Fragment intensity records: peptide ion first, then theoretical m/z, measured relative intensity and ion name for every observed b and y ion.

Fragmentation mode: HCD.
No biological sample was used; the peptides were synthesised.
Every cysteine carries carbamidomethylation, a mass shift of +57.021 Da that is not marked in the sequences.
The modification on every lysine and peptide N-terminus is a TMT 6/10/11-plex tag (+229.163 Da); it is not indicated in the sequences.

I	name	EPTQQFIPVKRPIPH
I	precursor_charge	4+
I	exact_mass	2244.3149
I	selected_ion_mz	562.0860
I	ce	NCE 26
156.077, 2 <y1>
253.130, 3 <y2>
359.213, 6 <b1>
391.587, 6 <y8^3+>
429.282, 3 <y9^3+>
456.266, 1 <b2>
478.305, 3 <y10^3+>
520.991, 2 <y11^3+>
557.313, 14 <b3>
586.877, 100 <y8^2+>
643.419, 21 <y9^2+>
665.071, 5 <b13^3+>
685.372, 10 <b4>
716.953, 29 <y10^2+>
780.982, 17 <y11^2+>
813.430, 10 <b5>
845.012, 1 <y12^2+>
960.499, 5 <b6>

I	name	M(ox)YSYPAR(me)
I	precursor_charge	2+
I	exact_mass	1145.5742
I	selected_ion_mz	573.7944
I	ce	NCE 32
189.135, 100 <y1>
260.172, 2 <y2>
357.224, 9 <y3>
377.206, 14 <b1>
520.288, 14 <y4>
540.269, 5 <b2>
607.320, 13 <y5>
627.301, 9 <b3>
770.383, 23 <y6>
790.364, 25 <b4>
887.417, 2 <b5>
958.454, 17 <b6>

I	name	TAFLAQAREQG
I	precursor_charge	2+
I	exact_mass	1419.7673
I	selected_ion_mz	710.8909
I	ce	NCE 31
204.098, 14 <y2>
331.218, 91 <b1>
402.255, 86 <b2>
489.242, 16 <y4>
544.824, 71 <b8^2+>
549.323, 70 <b3>
560.279, 18 <y5>
609.346, 54 <b9^2+>
662.407, 100 <b4>
673.375, 98 <b10^2+>
688.337, 24 <y6>
733.445, 83 <b5>
759.374, 83 <y7>
861.503, 47 <b6>
872.458, 58 <y8>
932.540, 34 <b7>
1019.527, 59 <y9>
1090.564, 94 <y10>

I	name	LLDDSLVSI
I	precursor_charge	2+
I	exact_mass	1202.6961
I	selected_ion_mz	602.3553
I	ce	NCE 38
132.102, 21 <y1>
219.134, 49 <y2>
343.254, 12 <b1>
456.338, 7 <b2>
571.365, 15 <b3>
686.392, 38 <b4>
773.424, 100 <b5>
886.508, 71 <b6>
985.577, 12 <b7>

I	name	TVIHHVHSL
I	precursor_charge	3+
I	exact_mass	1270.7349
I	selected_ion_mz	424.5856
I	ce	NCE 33
110.071, 100 <H immonium>
132.102, 14 <y1>
219.134, 20 <y2>
296.664, 5 <y5^2+>
331.218, 11 <b1>
340.718, 6 <b4^2+>
356.193, 27 <y3>
365.193, 3 <y6^2+>
409.248, 35 <b5^2+>
430.286, 44 <b2>
455.261, 4 <y4>
458.782, 19 <b6^2+>
527.311, 9 <b7^2+>
543.370, 48 <b3>
570.827, 3 <b8^2+>
592.320, 7 <y5>
680.429, 36 <b4>
729.379, 3 <y6>
817.488, 6 <b5>
916.557, 5 <b6>